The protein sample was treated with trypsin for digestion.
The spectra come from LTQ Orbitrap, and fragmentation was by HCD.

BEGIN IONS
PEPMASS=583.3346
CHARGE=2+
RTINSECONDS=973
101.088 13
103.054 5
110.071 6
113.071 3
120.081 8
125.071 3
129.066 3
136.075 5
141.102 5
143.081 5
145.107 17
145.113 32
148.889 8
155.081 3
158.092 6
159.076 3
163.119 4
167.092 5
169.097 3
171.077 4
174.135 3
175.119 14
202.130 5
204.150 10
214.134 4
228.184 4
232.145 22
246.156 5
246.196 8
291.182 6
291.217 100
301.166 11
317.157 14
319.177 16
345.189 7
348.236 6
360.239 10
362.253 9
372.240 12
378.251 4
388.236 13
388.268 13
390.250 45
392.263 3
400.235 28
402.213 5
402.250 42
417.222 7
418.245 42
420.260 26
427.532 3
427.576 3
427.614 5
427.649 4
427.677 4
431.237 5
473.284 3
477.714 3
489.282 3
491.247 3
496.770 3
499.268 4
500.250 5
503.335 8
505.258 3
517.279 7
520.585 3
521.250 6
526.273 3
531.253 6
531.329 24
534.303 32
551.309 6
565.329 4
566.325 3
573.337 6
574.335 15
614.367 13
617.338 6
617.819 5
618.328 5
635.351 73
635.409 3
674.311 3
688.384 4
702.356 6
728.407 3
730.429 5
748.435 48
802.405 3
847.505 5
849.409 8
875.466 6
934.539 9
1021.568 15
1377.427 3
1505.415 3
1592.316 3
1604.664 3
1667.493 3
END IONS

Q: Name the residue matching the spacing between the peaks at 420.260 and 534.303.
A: The interval measures 114.043 and matches asparagine (N), residue mass 114.043.

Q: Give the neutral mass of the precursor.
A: 1164.655 Da, which is the difference m/z − 1.00728 multiplied by 2.

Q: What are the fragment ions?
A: y1 291.217 | y2 420.260 | y3 534.303 | y4 635.351 | y5 748.435 | y6 847.505 | y7 934.539 | b1 232.145 | b2 319.177 | b3 418.245 | b4 531.329 | b7 875.466 | y2-H2O 402.250 | y3-NH3 517.279 | y4-H2O 617.338 | y4-NH3 618.328 | y5-H2O 730.429 | b2-H2O 301.166 | b3-H2O 400.235 | b5-H2O 614.367 | b6-H2O 728.407 | a1 204.150 | a2 291.182 | a3 390.250 | a4 503.335 | parent-H2O++ 574.335

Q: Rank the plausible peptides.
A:
- [+144.1021]-SSVLTNEK[+144.1021], probability 0.99

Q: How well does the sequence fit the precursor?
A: m/z calculated: 583.3370. Resulting error: -4.1 ppm.

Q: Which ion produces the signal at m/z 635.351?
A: It is y4 at m/z 635.351: the last 4 residues (TNEK), charge 1+.

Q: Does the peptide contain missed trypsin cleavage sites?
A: None.

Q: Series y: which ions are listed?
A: y1, y2, y3, y4, y5, y6 and y7.